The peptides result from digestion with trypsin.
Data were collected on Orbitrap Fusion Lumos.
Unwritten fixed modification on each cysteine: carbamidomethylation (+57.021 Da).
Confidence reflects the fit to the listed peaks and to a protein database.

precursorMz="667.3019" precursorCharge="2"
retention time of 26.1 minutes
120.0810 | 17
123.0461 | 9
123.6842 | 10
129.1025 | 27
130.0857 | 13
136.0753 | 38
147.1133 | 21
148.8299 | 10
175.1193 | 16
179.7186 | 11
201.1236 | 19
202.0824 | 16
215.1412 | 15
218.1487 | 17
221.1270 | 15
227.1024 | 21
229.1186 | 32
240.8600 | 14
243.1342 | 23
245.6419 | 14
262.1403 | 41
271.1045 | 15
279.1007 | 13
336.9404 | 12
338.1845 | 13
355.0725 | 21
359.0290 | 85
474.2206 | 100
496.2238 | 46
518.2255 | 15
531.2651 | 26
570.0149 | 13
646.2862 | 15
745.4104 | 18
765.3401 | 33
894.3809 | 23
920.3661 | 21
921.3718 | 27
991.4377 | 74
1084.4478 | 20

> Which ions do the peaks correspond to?
m/z 147.11: y1
m/z 262.14: y2
m/z 474.22: y4
m/z 765.34: y6
m/z 894.38: y7
m/z 991.44: y8
m/z 496.22: y8++
m/z 229.12: b2
m/z 129.10: y1-H2O
m/z 130.09: y1-NH3
m/z 201.12: a2
m/z 227.10: internal PE
m/z 518.23: internal PEYQ
m/z 136.08: immonium Y

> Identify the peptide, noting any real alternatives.
#1 IDNPEYQPDDK [almost certain, 99%]

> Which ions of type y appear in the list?
y1, y2, y4, y6, y7 and y8.

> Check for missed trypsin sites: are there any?
No missed cleavages.

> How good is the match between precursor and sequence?
The calculated m/z equals 667.2990; accordingly, the error equals +4.4 ppm.